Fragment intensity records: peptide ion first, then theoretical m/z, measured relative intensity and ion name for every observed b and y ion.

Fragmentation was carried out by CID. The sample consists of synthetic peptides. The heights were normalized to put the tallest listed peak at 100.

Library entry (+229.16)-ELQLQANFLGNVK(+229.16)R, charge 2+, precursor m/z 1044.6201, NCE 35
359.21 38 b1
472.30 42 b2
531.83 2 y7++
532.38 12 y2
588.86 2 y8++
600.36 100 b3
624.37 2 y9++
631.45 8 y3
688.40 5 y10++
713.44 58 b4
744.95 11 y11++
745.49 17 y4
802.51 62 y5
808.98 17 y12++
841.50 83 b5
865.52 63 y13++
912.54 45 b6
915.59 40 y6
957.56 37 b13++
1026.58 53 b7
1062.66 31 y7
1173.65 38 b8
1176.71 61 y8
1247.74 83 y9
1286.73 40 b9
1343.75 12 b10
1375.80 74 y10
1457.80 14 b11
1488.88 60 y11
1556.86 19 b12
1616.94 38 y12
1730.03 37 y13
1914.12 47 b13

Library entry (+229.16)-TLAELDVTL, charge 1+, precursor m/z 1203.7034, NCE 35
444.30 4 b2
515.34 7 b3
644.38 22 b4
757.47 18 b5
872.49 100 b6
873.49 4 y8
971.56 77 b7
1072.61 44 b8

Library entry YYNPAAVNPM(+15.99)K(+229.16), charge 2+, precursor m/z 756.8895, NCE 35
327.13 4 b2
376.28 6 y1
441.18 6 b3
452.76 5 y6++
488.28 3 y7++
523.31 11 y2
536.80 33 y8++
593.83 31 y9++
609.27 7 b5
620.36 55 y3
675.36 12 y10++
680.30 17 b6
734.41 100 y4
779.37 34 b7
833.48 27 y5
893.42 17 b8
904.51 13 y6
975.55 2 y7
990.47 2 b9
1072.60 21 y8
1137.50 2 b10
1186.65 1 y9

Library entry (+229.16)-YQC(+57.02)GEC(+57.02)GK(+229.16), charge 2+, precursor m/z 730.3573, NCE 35
361.69 2 y4++
376.28 23 y1
393.23 47 b1
433.30 35 y2
470.21 2 y6++
521.29 63 b2
534.24 2 y7++
593.33 100 y3
681.32 41 b3
722.37 7 y4
738.34 11 b4
779.39 53 y5
867.39 79 b5
939.42 93 y6
1027.42 28 b6
1067.48 66 y7
1084.44 13 b7

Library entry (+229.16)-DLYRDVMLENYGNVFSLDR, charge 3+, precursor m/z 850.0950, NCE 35
290.15 1 y2
345.20 14 b1
389.23 7 b4++
403.23 2 y3
446.74 39 b5++
458.28 6 b2
490.26 11 y4
496.27 7 b6++
535.77 1 y9++
561.79 13 b7++
592.79 2 y10++
618.34 20 b8++
621.34 9 b3
637.33 21 y5
657.31 1 y11++
682.86 58 b9++
736.40 13 y6
739.88 50 b10++
777.45 6 b4
779.37 5 y13++
821.41 36 b11++
828.91 34 y14++
886.42 2 y15++
892.47 11 b5
907.46 100 y8
956.48 38 b14++
964.47 3 y16++
991.54 4 b6
1030.01 24 b15++
1046.00 2 y17++
1070.53 19 y9
1073.53 11 b16++
1102.54 34 y18++
1122.58 7 b7
1130.07 2 b17++
1184.57 26 y10
1187.58 80 b18++
1235.67 5 b8
1313.61 8 y11
1364.71 6 b9
1426.70 4 y12
1478.75 3 b10
1557.74 2 y13
1641.81 1 b11
1656.81 8 y14

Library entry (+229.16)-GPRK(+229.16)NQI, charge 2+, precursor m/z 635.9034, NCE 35
260.16 2 y2
287.19 2 b1
374.20 3 y3
449.31 5 b4++
492.81 1 y6++
506.33 16 b5++
570.36 100 b6++
897.60 12 b4
984.62 2 y6
1011.65 9 b5
1139.70 2 b6

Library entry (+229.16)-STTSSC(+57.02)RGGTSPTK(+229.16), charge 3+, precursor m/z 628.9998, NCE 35
239.17 4 y2++
287.69 11 y3++
317.20 18 b1
331.21 4 y4++
376.28 28 y1
381.73 2 y5++
410.24 2 y6++
418.25 7 b2
438.75 4 y7++
477.32 14 y2
505.25 42 b7++
516.80 9 y8++
519.30 18 b3
533.76 11 b8++
562.27 18 b9++
574.38 86 y3
596.82 100 y9++
612.80 39 b10++
640.33 5 y10++
656.31 19 b11++
661.41 23 y4
683.85 12 y11++
693.36 16 b5
704.84 4 b12++
734.37 23 y12++
755.36 21 b13++
762.46 12 y5
784.90 40 y13++
819.48 19 y6
853.39 19 b6
876.50 30 y7
1009.49 11 b7

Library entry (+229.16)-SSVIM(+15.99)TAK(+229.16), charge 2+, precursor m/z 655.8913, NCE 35
317.20 22 b1
348.20 2 y4++
376.28 62 y1
404.23 31 b2
404.74 8 y5++
447.31 33 y2
454.28 4 y6++
497.79 4 y7++
503.30 82 b3
548.36 60 y3
616.39 100 b4
695.40 38 y4
763.42 29 b5
808.48 46 y5
864.47 16 b6
907.55 20 y6
935.51 27 b7
994.58 17 y7

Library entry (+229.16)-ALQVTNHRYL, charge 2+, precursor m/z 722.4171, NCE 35
295.17 1 y2
301.21 40 b1
414.29 33 b2
451.27 15 y3
497.29 14 b7++
515.78 2 y8++
542.35 69 b3
572.32 7 y9++
575.34 100 b8++
588.33 32 y4
641.42 44 b4
656.87 99 b9++
702.37 18 y5
742.47 24 b5
803.42 50 y6
856.51 48 b6
902.48 44 y7
993.57 22 b7
1030.54 52 y8
1143.63 49 y9

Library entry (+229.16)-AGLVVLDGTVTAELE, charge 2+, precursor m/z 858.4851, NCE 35
261.14 6 y2
301.21 12 b1
461.22 6 y4
471.31 12 b3
562.27 44 y5
570.38 44 b4
661.34 25 y6
669.45 37 b5
762.39 62 y7
782.53 44 b6
819.41 31 y8
897.56 31 b7
934.44 19 y9
954.58 19 b8
1047.52 25 y10
1055.63 37 b9
1146.59 19 y11
1154.70 100 b10
1255.75 19 b11
1326.78 50 b12
1358.74 6 y13
1415.76 12 y14
1455.83 31 b13

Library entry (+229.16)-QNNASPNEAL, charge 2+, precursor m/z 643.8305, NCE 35
203.14 1 y2
358.23 2 b1
472.27 2 b2
543.28 100 y5
586.31 7 b3
657.35 36 b4
701.35 2 y7
744.38 60 b5
955.48 3 b7
1084.52 8 b8

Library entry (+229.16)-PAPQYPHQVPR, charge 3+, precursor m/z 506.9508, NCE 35
175.12 11 y1
272.17 16 y2
318.68 37 y5++
327.22 2 b1
367.21 80 y6++
371.24 19 y3
398.26 43 b2
448.74 16 y7++
495.31 30 b3
499.30 46 y4
510.78 4 b7++
561.30 17 y9++
574.81 29 b8++
596.81 6 y10++
623.37 100 b4
624.34 70 b9++
636.36 43 y5
672.87 16 b10++
733.41 87 y6
786.43 73 b5
896.47 10 y7
1121.59 1 y9